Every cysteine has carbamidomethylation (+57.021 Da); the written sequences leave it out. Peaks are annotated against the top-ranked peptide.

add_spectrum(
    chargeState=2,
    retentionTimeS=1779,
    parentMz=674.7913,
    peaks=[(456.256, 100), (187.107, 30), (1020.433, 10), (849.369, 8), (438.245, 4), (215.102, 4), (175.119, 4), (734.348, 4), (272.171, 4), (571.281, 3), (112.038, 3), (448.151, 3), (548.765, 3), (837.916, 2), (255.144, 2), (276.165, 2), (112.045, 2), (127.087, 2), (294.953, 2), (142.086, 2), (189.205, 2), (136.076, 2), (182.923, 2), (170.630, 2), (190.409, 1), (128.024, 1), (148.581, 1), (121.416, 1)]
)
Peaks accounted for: 136.076 Y immonium, 175.119 y1, 187.107 a2, 215.102 b2, 255.144 y2-NH3, 272.171 y2, 438.245 y4-H2O, 456.256 y4, 571.281 y5, 734.348 y6, 849.369 y7, 1020.433 y9
Suggested sequence: DVNGNDYDPSPR
Match confidence: confident, 99%
Mods: none
Molecular formula: C55H81N17O23
Monoisotopic mass: 1347.5691 Da
Precursor error: -0.8 ppm
Bonds covered: 8 of 11
From protein: Proprotein convertase subtilisin/kexin type 6 (PCSK6, P29122)
Location: 226-237
Order taken from the database: D1-V2, G4-N5, P9-S10

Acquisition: The sample was sourced from Homo sapiens. Fragmentation was done with HCD.